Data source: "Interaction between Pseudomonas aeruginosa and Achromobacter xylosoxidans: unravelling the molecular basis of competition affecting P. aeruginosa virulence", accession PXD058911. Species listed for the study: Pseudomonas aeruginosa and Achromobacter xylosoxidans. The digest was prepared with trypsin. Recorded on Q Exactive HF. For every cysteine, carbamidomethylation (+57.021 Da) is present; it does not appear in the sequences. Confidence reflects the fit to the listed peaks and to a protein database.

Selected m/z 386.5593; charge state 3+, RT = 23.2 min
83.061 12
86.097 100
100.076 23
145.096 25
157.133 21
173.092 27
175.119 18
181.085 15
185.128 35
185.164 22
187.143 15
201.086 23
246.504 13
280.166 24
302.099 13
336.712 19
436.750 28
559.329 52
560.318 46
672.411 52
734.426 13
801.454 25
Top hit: ATLAELGQAKR
How sure: 0.99
PTMs: none; Theoretical neutral mass: 1156.6564 Da; Bond coverage: 6 of 10; From protein: Chaperonin GroEL (groL, A0A0D6IKY6); Species: Alcaligenes xylosoxydans; Measured neutral mass: 1156.656 Da; Order not shown by the fragments: A1-T2, G7-K10
Peak labels:
83.061 12 none
86.097 100 Imm-L/I
100.076 23 none
145.096 25 a(2)
157.133 21 int. LA-28
173.092 27 b(2)
175.119 18 y(1)
181.085 15 none
185.128 35 int. LA
185.164 22 none
187.143 15 none
201.086 23 int. AE
246.504 13 none
280.166 24 y(5)^2+
302.099 13 none
336.712 19 y(6)^2+
436.750 28 y(8)^2+
559.329 52 y(5)
560.318 46 none
672.411 52 y(6)
734.426 13 none
801.454 25 y(7)